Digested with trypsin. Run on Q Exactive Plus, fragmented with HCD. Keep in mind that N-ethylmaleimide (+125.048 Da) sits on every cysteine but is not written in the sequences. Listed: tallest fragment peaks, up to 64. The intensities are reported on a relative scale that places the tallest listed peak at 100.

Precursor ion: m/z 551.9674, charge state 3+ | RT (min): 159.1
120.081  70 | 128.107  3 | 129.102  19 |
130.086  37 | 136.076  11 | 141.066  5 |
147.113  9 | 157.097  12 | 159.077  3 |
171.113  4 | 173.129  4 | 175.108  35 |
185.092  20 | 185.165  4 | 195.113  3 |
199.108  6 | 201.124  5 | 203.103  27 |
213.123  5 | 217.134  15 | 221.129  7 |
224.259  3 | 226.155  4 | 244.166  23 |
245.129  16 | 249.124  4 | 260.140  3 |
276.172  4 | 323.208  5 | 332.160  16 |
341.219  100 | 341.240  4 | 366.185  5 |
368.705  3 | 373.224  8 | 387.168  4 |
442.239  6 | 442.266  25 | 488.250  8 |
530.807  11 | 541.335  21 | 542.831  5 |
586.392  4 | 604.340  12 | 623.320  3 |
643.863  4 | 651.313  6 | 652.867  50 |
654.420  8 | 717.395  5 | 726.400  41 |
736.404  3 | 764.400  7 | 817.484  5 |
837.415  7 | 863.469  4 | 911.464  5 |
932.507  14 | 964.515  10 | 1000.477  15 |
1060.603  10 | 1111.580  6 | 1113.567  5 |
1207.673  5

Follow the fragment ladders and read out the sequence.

The precursor ion (m/z 551.9674, charge 3+) has a neutral mass of 1652.880 Da.

y ions, from the C-terminus, starting at water plus a proton (19.018):
y1 147.113: +128.095 = K
y2 244.166: +97.053 = P
y3 341.219: +97.053 = P
y4 442.266: +101.047 = T
y5 541.335: +99.069 = V
y6 654.420: +113.085 = L/I
y7 817.484: +163.064 = Y
y8 932.507: +115.023 = D
y9 1060.603: +128.096 = K
y10 1207.673: +147.070 = F
From the end of the y ladder to the whole peptide (MH+): 446.21 = residues not identified by this step

b series, N-terminal end first, starting from the mass of a proton (1.007):
b2 203.103: +202.096 = a gap consistent with A + M, or T + T
b? 837.415: +634.312 = residues not identified by this step
b? 1000.477: +163.062 = Y
b? 1113.567: +113.090 = L/I

Across the two ladders, b 203.103 to the complement of y 1207.673: 244.12 = a gap consistent with F + P, or L/I + M

Putting the steps together: {202.096}{244.12}FKDYLVTPPK. This is not a full sequence. Each L may be isoleucine.

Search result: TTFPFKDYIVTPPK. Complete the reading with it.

TT weighs 202.095, for the gap of 202.096.
FP weighs 244.121, for the gap of 244.12.
The peptide's calculated mass is 1652.881 Da.

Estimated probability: 0.99
Peaks accounted for:
mz,ion
341.219,y3
120.081,F immonium
652.867,y11 2+
726.400,y12 2+
130.086,y1-NH3
175.108,a2
203.103,b2
442.266,y4
244.166,y2
541.335,y5
185.092,b2-H2O
129.102,y1-H2O
245.129,int. FP
332.160,b3-H2O
217.134,int. FP-CO
1000.477,b8
932.507,y8
604.340,y10 2+
136.076,Y immonium
530.807,y9 2+
1060.603,y9
147.113,y1
373.224,int. PFK
654.420,y6
488.250,int. PFKD
221.129,int. TF-CO
764.400,int. PFKDYI
837.415,b7
651.313,int. PFKDY
199.108,int. TP
213.123,y4-NH3 2+
717.395,y12-H2O 2+
323.208,y3-H2O
201.124,int. VT
817.484,y7
1113.567,b9
1207.673,y10
249.124,int. TF
226.155,y2-H2O
276.172,int. FK
171.113,y3 2+
173.129,int. VT-CO
643.863,y11-H2O 2+
195.113,int. PP